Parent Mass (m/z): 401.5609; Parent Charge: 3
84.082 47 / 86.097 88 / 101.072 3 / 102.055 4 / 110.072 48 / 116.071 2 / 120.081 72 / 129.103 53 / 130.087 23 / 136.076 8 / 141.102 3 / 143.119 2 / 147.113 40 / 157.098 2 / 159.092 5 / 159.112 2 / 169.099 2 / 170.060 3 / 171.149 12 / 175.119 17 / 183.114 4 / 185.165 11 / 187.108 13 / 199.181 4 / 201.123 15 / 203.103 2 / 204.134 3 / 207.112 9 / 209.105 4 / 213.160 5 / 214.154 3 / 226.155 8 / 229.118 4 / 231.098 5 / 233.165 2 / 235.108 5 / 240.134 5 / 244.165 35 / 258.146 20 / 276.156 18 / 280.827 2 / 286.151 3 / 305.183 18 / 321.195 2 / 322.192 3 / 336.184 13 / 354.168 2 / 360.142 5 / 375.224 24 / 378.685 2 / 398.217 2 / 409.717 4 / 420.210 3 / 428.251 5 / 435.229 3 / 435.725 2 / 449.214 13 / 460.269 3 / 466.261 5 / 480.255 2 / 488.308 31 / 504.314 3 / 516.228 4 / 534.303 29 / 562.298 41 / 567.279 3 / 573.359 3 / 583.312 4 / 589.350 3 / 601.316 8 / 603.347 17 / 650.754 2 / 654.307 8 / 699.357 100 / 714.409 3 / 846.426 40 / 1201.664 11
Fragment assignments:
147.113 → y1
244.165 → y2
504.314 → y4
321.195 → y5^2
286.151 → b2
449.214 → b3
562.298 → b4
699.357 → b5
846.426 → b6
480.255 → b7^2
129.103 → y1-H2O
130.087 → y1-NH3
226.155 → y2-H2O
534.303 → a4
398.217 → internal-LHF
84.082 → immonium K-NH3
86.097 → immonium L/I
102.055 → immonium E
110.072 → immonium H
120.081 → immonium F
136.076 → immonium Y
Sequence: REYLHFIPK
Certainty: secure
PTMs: none
Elemental formula: C58H87N15O13
Theoretical neutral mass: 1201.6608 Da
Precursor mass error: +0.1 ppm
Matched intensity: 64%
Backbone bonds with an ion: 7 of 8
Source protein: Small ribosomal subunit protein uS17 N-terminal domain-containing protein (BJF96_g4375, A0A2J8F4N5)
Protein positions: 92-100
Observed mass: 1201.661 Da
Order not fixed by the main ion series: R1-E2

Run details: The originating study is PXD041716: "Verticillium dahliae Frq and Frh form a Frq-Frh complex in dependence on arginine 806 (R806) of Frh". Organism: Verticillium dahliae JR2. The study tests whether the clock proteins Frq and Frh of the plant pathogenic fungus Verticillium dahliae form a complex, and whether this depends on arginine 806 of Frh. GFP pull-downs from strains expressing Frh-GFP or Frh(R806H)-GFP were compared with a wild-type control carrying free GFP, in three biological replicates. Proteolysis was carried out with trypsin. The instrument was Q Exactive HF. Multiply charged fragments may be listed at their singly charged m/z, since the data were charge-deconvoluted.